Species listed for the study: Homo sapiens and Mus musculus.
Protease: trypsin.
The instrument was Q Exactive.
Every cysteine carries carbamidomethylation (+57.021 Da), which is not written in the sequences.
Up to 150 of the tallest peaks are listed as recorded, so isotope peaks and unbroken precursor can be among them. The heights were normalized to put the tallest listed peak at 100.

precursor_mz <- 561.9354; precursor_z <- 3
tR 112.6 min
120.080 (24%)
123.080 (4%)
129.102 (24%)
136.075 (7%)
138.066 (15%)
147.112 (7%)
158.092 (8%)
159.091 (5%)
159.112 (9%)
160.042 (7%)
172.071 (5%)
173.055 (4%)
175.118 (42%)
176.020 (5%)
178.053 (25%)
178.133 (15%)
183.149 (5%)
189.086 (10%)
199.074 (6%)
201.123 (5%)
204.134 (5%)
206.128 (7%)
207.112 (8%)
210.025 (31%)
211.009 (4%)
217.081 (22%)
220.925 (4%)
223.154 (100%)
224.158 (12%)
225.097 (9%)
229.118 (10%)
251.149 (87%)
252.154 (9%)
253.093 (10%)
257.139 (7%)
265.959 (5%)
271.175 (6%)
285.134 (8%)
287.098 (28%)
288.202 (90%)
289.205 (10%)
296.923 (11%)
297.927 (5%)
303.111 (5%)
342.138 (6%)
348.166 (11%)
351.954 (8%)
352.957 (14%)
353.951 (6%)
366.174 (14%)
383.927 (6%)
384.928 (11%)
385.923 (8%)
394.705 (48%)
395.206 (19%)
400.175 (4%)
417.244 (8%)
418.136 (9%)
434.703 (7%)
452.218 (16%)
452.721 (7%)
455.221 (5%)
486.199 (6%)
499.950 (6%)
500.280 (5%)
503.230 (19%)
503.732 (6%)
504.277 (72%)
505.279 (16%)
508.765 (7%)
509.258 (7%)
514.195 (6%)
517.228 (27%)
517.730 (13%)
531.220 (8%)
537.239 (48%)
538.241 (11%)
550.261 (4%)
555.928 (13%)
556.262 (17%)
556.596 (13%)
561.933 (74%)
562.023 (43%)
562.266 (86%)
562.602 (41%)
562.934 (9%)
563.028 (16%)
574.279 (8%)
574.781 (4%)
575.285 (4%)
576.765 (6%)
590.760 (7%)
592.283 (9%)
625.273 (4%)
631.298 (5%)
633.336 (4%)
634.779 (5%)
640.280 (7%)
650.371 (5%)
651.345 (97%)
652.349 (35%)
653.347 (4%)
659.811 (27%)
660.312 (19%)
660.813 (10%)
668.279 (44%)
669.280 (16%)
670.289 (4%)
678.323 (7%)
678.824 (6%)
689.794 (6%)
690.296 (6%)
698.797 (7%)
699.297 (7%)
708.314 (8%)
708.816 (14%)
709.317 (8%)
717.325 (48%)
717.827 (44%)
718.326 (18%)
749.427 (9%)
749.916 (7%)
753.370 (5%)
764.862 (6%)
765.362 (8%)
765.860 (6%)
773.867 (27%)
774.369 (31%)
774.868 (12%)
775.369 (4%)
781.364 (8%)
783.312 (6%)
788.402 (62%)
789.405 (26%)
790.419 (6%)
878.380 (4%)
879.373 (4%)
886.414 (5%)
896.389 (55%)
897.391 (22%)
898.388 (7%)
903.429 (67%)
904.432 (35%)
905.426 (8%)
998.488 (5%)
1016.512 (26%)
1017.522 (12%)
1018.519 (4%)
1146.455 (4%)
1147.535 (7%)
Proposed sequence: HLDGNMLDHFSELR
Match confidence: 99%
Mods: none
Formula: C72H110N22O23S
Precursor mass error: +0.5 ppm
Share of listed intensity explained: 79%
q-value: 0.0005
Measured neutral mass: 1682.784 Da
Peptide ends: one end was not made by the enzyme
Annotation:
223.154  a(2)
651.345  y(5)
288.202  y(2)
251.149  b(2)
562.266  parent³⁺ isotope
561.933  parent³⁺
504.277  y(4)
903.429  y(7)
788.402  y(6)
896.389  b(8)
394.705  y(6)²⁺
537.239  b(5)
717.325  y(12)²⁺
717.827  y(12)²⁺ isotope
668.279  b(6)
175.118  y(1)
562.602  parent³⁺ 2nd isotope
652.349  y(5) isotope
904.432  y(7) isotope
774.369  y(13)²⁺ isotope
287.098  DGN internal
517.228  b(9)²⁺
659.811  y(11)²⁺
773.867  y(13)²⁺
1016.512  y(8)
789.405  y(6) isotope
120.080  F immonium
897.391  b(8) isotope
217.081  SE internal
395.206  y(6)²⁺ isotope
660.312  y(11)²⁺ isotope
718.326  y(12)²⁺ 2nd isotope
556.262  parent-NH3³⁺
505.279  y(4) isotope
452.218  y(7)²⁺
669.280  b(6) isotope
708.816  y(12)-NH3²⁺
366.174  b(3)
517.730  b(9)²⁺ isotope
555.928  parent-H2O³⁺
556.596  parent-NH3³⁺ isotope
1017.522  y(8) isotope
224.158  a(2) isotope
774.868  y(13)²⁺ 2nd isotope
538.241  b(5) isotope
348.166  b(3)-H2O
189.086  SE-CO internal
289.205  y(2) isotope
660.813  y(11)²⁺ 2nd isotope
253.093  DH internal
229.118  LD internal
562.934  parent³⁺ 3rd isotope
225.097  DH-CO internal
252.154  b(2) isotope
418.136  DGNM internal
708.314  y(12)-H2O²⁺
781.364  b(7)
709.317  y(12)-NH3²⁺ isotope
158.092  y(1)-NH3
285.134  HF internal
574.279  y(9)²⁺
417.244  y(3)
765.362  y(13)-H2O²⁺ isotope
698.797  b(12)²⁺
508.765  y(8)²⁺
699.297  b(12)²⁺ isotope
640.280  a(6)
898.388  b(8) 2nd isotope
257.139  HF-CO internal
590.760  b(10)²⁺
452.721  y(7)²⁺ isotope
689.794  b(12)-H2O²⁺
764.862  y(13)-H2O²⁺
271.175  y(2)-NH3
765.860  y(13)-H2O²⁺ 2nd isotope
690.296  b(12)-H2O²⁺ isotope
172.071  GN internal
753.370  a(7)
631.298  y(10)²⁺
303.111  GNM internal
201.123  LD-CO internal
574.781  y(9)²⁺ isotope
575.285  y(9)²⁺ 2nd isotope
670.289  b(6) 2nd isotope
653.347  y(5) 2nd isotope
1018.519  y(8) 2nd isotope
173.055  DG internal
878.380  b(8)-H2O
633.336  y(5)-H2O
625.273  b(11)-H2O²⁺
775.369  y(13)²⁺ 3rd isotope